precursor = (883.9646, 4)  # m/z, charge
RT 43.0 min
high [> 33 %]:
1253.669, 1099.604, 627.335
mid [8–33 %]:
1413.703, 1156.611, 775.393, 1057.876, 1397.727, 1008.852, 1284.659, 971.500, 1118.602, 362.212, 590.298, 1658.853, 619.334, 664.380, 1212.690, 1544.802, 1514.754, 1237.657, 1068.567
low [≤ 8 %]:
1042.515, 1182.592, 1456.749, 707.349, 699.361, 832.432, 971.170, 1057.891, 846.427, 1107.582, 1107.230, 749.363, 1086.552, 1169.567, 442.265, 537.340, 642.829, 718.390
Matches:
1. TLFFLSDDSTLRPVAIELTC[+57.0215]PPNINKPQW[+31.9898]K (confidence 0.40)
Observed mass: 3531.829 Da
Marked peaks:
  590.298 y4
  718.390 y5
  832.432 y6
  1156.611 y9
  1253.669 y10
  627.335 y10++
  1413.703 y11
  707.349 y11++
  1514.754 y12
  971.170 y25+++
  1008.852 y26+++
  1057.876 y27+++
  362.212 b3
  1237.657 b22++
  1042.515 y8-NH3
  749.363 y12-NH3++
  664.380 int(PPNINK)
  971.500 y25+++ M+1

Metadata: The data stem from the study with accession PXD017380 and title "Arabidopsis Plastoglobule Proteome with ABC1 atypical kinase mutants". The specimen is from Arabidopsis thaliana. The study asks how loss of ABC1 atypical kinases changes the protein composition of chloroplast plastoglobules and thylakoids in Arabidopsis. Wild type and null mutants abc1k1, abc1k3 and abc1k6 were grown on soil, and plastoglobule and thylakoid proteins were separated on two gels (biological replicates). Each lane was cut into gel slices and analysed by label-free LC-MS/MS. The sample: strain: Col-0; time: 2.5 weeks growth; medium: soil, 16 hour photoperiod. Proteolysis: trypsin. The experiment used Q Exactive as its mass spectrometer.